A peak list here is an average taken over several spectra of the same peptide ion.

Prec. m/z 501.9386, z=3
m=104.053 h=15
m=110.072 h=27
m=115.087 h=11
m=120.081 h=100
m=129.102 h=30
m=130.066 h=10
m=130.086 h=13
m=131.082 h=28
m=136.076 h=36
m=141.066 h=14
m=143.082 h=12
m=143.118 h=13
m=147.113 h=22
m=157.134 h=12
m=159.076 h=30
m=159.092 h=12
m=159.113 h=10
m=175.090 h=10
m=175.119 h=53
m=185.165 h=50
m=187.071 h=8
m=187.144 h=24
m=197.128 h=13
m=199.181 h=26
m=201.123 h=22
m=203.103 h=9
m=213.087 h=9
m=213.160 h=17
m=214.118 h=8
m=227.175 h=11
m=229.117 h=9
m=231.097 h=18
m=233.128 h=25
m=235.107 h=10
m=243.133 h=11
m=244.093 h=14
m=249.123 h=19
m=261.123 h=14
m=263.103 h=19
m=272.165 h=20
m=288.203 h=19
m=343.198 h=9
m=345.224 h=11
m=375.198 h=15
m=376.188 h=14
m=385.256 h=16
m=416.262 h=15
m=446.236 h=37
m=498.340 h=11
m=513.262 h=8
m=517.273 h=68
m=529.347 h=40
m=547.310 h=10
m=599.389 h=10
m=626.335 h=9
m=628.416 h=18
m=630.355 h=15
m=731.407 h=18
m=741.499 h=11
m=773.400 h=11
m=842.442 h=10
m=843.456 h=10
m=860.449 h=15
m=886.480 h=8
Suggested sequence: SALASTIETLAAAER - 99%
Molecular formula: C63H110N18O24 | Explained intensity: 30% | Bond coverage: 9 of 14 | Source protein: Histidinol dehydrogenase (hisD, P06988) | Taxon: Escherichia coli | Order not shown by the fragments: S1-A2, L3-A4, S5-I7, A13-E14
Labelled peaks: 131.082 is a2, 141.066 is b2-H2O, 159.076 is b2, 175.119 is y1, 214.118 is int. AAA, 272.165 is int. LAS, 343.198 is b4, 375.198 is y3, 446.236 is y4, 513.262 is b6-H2O, 517.273 is y5, 630.355 is y6, 731.407 is y7, 773.400 is b8, 842.442 is y8-H2O, 843.456 is y8-H2O isotope, 860.449 is y8

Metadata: The sample material stems from Escherichia coli. Ions fragmented via HCD.